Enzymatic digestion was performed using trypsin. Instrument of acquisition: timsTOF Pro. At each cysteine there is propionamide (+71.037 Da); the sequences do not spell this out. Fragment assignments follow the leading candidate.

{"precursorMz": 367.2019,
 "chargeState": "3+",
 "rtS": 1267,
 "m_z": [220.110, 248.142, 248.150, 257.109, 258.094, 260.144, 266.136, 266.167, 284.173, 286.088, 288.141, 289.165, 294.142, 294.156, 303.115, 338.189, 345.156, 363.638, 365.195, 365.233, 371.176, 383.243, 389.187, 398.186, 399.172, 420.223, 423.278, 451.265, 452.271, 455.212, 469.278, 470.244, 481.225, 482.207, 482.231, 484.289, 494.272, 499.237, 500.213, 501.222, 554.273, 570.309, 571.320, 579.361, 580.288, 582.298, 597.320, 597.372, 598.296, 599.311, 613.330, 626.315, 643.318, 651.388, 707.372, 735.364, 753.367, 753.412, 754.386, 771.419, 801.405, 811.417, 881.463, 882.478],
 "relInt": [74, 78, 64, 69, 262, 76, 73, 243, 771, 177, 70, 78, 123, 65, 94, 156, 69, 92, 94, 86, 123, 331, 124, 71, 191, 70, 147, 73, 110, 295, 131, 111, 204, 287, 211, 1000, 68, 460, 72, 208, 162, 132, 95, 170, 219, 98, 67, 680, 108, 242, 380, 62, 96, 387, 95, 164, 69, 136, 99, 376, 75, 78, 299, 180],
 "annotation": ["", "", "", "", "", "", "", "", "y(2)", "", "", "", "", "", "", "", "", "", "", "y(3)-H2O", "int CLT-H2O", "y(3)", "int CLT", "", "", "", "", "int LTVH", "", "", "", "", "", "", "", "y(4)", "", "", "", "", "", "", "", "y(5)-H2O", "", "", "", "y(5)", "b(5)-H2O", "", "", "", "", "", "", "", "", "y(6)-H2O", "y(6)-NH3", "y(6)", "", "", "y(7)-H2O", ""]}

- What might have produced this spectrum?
  SIQCLTVHK
How sure: 99%
Could also be: none close

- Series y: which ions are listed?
  y2, y3, y4, y5 and y6.

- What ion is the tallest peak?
  The peak at m/z 484.289 is the ion y(4), which here means the last 4 residues (TVHK), charge 1+.